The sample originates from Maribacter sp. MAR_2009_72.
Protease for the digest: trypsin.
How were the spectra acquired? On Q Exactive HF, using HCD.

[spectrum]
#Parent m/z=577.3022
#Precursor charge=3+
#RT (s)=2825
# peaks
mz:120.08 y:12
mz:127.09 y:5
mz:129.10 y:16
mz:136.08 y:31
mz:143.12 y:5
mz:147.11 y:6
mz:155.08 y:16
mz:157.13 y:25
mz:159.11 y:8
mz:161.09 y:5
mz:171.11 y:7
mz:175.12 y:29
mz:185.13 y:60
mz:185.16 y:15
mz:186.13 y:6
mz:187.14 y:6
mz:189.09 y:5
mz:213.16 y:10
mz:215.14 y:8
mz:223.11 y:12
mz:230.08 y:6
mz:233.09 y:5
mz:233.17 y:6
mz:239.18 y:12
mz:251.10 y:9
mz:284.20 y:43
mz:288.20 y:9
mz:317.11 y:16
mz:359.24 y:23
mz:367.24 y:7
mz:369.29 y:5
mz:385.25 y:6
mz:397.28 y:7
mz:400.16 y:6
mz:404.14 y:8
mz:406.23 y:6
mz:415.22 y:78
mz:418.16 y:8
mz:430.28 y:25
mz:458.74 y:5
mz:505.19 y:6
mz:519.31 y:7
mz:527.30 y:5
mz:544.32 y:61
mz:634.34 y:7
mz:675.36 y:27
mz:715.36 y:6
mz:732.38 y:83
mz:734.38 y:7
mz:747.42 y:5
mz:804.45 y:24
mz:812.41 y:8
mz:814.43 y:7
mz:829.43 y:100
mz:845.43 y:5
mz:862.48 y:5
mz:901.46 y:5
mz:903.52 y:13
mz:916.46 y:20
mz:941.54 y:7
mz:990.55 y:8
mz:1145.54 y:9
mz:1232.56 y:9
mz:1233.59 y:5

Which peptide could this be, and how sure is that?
{"IAVLTSGGDSPGMNAAIR": 0.99}

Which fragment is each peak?
127.09  internal PG-CO
143.12  internal AV-CO
155.08  internal PG
157.13  a2
161.09  internal TS-CO
171.11  internal AV
175.12  y1
185.13  b2
185.16  internal VL-CO
187.14  internal LT-CO
189.09  internal TS
213.16  internal VL
215.14  internal LT
230.08  internal GGD
284.20  b3
288.20  y2
317.11  internal SGGD
359.24  y3
369.29  a4
397.28  b4
415.22  y8++
430.28  y4
458.74  y9++
527.30  y5-NH3
544.32  y5
675.36  y6
715.36  y7-NH3
732.38  y7
812.41  y8-NH3
814.43  b9
829.43  y8
901.46  b10
916.46  y9
1145.54  y12
1232.56  y13
Further peaks fit a co-eluting peptide: YSVGLDIGTTK (2+, m/z 577.31): y1 147.11, b2 251.10, y4 406.23, y5 519.31, y6 634.34, y7 747.42, y8 804.45, y9 903.52